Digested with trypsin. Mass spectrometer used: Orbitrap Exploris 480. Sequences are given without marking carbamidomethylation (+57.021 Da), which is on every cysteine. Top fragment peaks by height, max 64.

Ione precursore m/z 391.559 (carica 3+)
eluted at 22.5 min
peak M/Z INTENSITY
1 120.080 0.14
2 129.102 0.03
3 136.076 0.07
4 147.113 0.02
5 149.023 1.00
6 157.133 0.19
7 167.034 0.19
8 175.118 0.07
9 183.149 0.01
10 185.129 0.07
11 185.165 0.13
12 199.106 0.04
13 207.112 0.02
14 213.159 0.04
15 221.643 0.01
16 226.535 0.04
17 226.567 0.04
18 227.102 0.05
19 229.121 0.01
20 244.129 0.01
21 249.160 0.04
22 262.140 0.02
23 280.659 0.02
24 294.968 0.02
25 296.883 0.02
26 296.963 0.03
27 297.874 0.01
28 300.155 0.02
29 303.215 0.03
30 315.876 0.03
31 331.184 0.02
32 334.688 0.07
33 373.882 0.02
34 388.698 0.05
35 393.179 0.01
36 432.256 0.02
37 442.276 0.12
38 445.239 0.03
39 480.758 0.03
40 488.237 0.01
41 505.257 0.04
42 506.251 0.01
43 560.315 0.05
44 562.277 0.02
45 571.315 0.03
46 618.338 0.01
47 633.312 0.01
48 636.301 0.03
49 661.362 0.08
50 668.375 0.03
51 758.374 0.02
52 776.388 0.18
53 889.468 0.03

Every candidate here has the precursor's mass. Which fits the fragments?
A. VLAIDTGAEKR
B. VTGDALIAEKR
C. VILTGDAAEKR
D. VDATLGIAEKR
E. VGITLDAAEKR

Answer: A
Matched b and y ions stand at 13 for A, 3 for B, 5 for C, 3 for D and 3 for E.

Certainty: very high
Fragment assignments: 776.388 [y7]; 185.165 [a2]; 661.362 [y6]; 175.118 [y1]; 560.315 [y5]; 388.698 [y7++]; 213.159 [b2]; 303.215 [y2]; 480.758 [y9++]; 445.239 [y8++]; 889.468 [y8]; 331.184 [y6++]; 280.659 [y5++]; 300.155 [AID internal]; 432.256 [y3]; 758.374 [y7-H2O]